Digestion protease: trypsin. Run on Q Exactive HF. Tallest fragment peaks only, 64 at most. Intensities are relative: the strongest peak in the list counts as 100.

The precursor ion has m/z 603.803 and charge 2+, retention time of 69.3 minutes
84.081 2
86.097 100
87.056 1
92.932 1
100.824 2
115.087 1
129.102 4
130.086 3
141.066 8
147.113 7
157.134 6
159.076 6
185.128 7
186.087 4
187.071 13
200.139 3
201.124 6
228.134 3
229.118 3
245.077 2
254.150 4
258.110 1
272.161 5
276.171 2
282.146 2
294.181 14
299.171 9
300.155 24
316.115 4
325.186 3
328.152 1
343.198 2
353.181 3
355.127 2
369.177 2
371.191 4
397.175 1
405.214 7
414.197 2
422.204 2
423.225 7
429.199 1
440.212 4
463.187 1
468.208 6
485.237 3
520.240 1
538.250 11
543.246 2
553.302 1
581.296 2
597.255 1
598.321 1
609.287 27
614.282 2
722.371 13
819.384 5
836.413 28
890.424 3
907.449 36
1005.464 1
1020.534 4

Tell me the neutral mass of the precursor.
1205.591 Da, found by subtracting 1.00728 from the m/z and multiplying the difference by 2.

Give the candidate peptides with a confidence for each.
ADIANLADEFK
Confidence in the match: firm

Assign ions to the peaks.
mz,ion
147.11,y1
294.18,y2
423.23,y3
538.25,y4
609.29,y5
722.37,y6
836.41,y7
907.45,y8
1020.53,y9
187.07,b2
300.16,b3
371.19,b4
485.24,b5
598.32,b6
129.10,y1-H2O
130.09,y1-NH3
276.17,y2-H2O
405.21,y3-H2O
520.24,y4-H2O
819.38,y7-NH3
890.42,y8-NH3
282.15,b3-H2O
353.18,b4-H2O
468.21,b5-NH3
581.30,b6-NH3
159.08,a2
272.16,a3
343.20,a4
157.13,internal-IA-CO
185.13,internal-IA
186.09,internal-AN
200.14,internal-NL-CO
201.12,internal-DI-CO
228.13,internal-NL
229.12,internal-DI
245.08,internal-DE
299.17,internal-IAN
316.12,internal-ADE
414.20,internal-DIAN
429.20,internal-LADE
84.08,Imm-K-NH3
86.10,Imm-L/I
87.06,Imm-N

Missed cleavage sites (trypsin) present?
None were missed.

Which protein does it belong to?
Aconitate hydratase, mitochondrial (ACO2, P20004), residues 313 to 323.

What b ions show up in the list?
b2, b3, b4, b5 and b6.

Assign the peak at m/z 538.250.
It is y4 at m/z 538.250: the last 4 residues (DEFK), charge 1+.